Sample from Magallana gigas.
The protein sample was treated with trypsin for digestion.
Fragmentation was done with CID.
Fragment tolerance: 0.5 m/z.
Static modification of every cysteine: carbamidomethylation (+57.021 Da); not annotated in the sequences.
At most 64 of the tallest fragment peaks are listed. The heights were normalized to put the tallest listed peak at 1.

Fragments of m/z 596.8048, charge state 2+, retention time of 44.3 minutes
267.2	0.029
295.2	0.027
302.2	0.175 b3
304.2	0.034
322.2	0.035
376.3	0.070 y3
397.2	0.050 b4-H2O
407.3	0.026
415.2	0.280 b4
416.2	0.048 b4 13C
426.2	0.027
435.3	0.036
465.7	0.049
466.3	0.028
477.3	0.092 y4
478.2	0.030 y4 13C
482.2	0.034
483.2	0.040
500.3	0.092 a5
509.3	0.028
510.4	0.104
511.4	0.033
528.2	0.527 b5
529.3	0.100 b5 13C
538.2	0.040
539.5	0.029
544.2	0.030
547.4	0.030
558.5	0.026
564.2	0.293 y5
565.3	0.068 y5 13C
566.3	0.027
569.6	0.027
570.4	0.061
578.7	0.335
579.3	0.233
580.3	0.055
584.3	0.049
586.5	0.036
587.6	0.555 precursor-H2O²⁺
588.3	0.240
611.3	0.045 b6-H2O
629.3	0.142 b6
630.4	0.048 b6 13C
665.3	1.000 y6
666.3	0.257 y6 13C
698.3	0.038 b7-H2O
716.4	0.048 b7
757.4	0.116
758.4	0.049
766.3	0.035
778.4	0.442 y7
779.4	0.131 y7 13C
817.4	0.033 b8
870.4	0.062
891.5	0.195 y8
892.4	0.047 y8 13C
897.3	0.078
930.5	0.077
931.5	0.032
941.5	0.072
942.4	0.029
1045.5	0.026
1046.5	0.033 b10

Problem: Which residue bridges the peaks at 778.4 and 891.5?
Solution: Spacing 113.1 -> leucine or isoleucine (L/I), residue mass 113.1.

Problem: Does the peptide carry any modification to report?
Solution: No, there is none to report.

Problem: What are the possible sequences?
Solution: DGELITSTTQK - high

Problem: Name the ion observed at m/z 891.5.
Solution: Peak m/z 891.5 -> y8: the last 8 residues (LITSTTQK), charge 1+.